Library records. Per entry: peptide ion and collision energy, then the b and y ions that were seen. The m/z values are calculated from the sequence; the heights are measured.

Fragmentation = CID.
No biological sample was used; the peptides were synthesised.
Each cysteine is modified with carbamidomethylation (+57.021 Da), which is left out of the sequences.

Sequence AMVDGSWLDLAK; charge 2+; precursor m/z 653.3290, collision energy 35
203.085 17 b2+
218.150 8 y2+
302.153 7 b3+
331.234 6 y3+
417.180 21 b4+
445.243 2 y8++
446.261 37 y4+
474.202 6 b5+
502.756 3 y9++
552.290 69 y10++
559.345 23 y5+
561.234 13 b6+
617.810 23 y11++
745.424 30 y6+
747.313 9 b7+
832.456 17 y7+
860.397 20 b8+
889.478 48 y8+
975.424 11 b9+
1004.505 100 y9+
1088.508 16 b10+
1103.573 78 y10+
1159.545 20 b11+

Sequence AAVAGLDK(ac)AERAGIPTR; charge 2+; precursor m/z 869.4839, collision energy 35
276.167 2 y2+
313.187 2 b4+
370.208 3 b5+
373.219 17 y3+
384.716 2 b8++
450.257 3 y8++
486.303 4 y4+
543.325 6 y5+
562.807 8 b11++
570.828 100 y10++
598.320 4 b7+
614.362 13 y6+
626.836 2 b13++
628.341 6 y11++
684.883 7 y12++
713.394 7 y13++
731.904 5 b15++
748.913 9 y14++
768.425 9 b8+
770.463 26 y7+
782.428 2 b16++
798.447 8 y15++
833.965 5 y16++
839.462 17 b9+
899.506 2 y8+
968.505 7 b10+
970.543 5 y9+
1124.606 12 b11+
1140.648 6 y10+
1195.643 3 b12+
1252.664 6 b13+
1365.749 26 b14+
1425.781 1 y13+
1563.849 10 b16+

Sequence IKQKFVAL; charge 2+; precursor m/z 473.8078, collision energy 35
203.139 22 y2+
242.186 29 b2+
302.207 3 y3+
323.208 2 b5++
353.218 1 y6++
370.245 14 b3+
372.742 12 b6++
408.261 92 b7++
417.266 75 y7++
449.276 6 y4+
498.340 9 b4+
577.371 20 y5+
645.408 5 b5+
705.429 100 y6+
744.477 36 b6+
815.514 16 b7+
833.524 7 y7+

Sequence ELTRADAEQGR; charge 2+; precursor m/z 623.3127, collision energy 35
232.140 2 y2+
360.199 40 y3+
443.717 3 b8++
451.726 3 y8++
489.242 11 y4+
500.283 12 b4+
502.249 6 y9++
507.746 1 b9++
536.257 7 b10++
558.791 72 y10++
560.279 100 y5+
571.320 8 b5+
675.306 16 y6+
686.347 83 b6+
746.343 38 y7+
757.384 10 b7+
886.427 43 b8+
1003.492 2 y9+
1014.485 10 b9+
1071.506 12 b10+

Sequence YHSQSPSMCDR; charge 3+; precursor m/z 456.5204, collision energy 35
175.119 2 y1+
258.614 2 b4++
290.146 2 y2+
291.112 4 y4++
301.130 6 b2+
302.130 6 b5++
350.656 4 b6++
383.155 25 y6++
388.162 1 b3+
394.172 9 b7++
426.671 6 y7++
450.177 100 y3+
516.220 6 b4+
534.216 1 y9++
581.217 10 y4+
597.221 3 b10++
603.252 16 b5+
668.249 6 y5+
765.302 4 y6+
787.337 2 b7+

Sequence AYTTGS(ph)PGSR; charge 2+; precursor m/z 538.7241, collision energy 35
175.119 8 y1+
235.108 28 b2+
262.151 5 y2+
292.115 2 y5++
319.172 2 y3+
320.626 9 y6++
336.155 27 b3+
371.150 6 y7++
416.225 49 y4+
421.674 71 y8++
437.203 26 b4+
494.225 56 b5+
503.206 17 y9++
583.224 16 y5+
640.245 100 y6+
661.223 7 b6+
741.293 55 y7+
815.297 12 b8+
842.340 75 y8+
902.329 8 b9+